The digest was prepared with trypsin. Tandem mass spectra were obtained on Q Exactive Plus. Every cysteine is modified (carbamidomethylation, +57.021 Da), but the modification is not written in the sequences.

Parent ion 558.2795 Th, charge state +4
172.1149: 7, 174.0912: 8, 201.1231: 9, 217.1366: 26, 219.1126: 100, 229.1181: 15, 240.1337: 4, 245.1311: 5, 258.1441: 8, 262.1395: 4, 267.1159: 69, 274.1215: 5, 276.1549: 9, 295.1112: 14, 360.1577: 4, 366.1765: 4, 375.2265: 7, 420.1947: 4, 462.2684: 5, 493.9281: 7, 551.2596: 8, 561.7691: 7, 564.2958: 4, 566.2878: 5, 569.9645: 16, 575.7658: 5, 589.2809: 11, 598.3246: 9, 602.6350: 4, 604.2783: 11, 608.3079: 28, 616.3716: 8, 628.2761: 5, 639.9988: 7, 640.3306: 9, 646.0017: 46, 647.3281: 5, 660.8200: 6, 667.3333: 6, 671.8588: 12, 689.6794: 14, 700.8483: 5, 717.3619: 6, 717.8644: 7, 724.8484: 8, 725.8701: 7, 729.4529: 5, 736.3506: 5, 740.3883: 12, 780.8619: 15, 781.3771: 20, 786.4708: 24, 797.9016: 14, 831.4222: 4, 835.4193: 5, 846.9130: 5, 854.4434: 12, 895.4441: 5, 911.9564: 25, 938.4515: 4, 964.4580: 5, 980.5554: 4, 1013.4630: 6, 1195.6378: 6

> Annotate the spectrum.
{"276.1549": "y2 +EK", "375.2265": "y3 +V", "616.3716": "y5 +LQ", "729.4529": "y6 +L", "786.4708": "y7 +G", "462.2684": "y8^2 +H", "980.5554": "y9 +G", "1195.6378": "y11 +SQ", "598.3246": "y11^2", "671.8588": "y12^2 +F", "740.3883": "y13^2 +H", "493.9281": "y13^3", "797.9016": "y14^2 +D", "854.4434": "y15^2 +L", "569.9645": "y15^3", "911.9564": "y16^2 +D", "608.3079": "y16^3", "646.0017": "y17^3 +I", "689.6794": "y18^3 +M", "295.1112": "b2 +YM", "258.1441": "y2-H2O", "267.1159": "a2", "201.1231": "int ID-CO", "217.1366": "int MI-CO", "229.1181": "int ID", "245.1311": "int MI", "360.1577": "int MID", "366.1765": "int LDH"}

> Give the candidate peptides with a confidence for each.
1. YMIDLDHFSQGHGLLQVEK, very strong

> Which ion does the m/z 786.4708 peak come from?
The ion at m/z 786.4708 is y7, corresponding to the last 7 residues (GLLQVEK), charge 1+.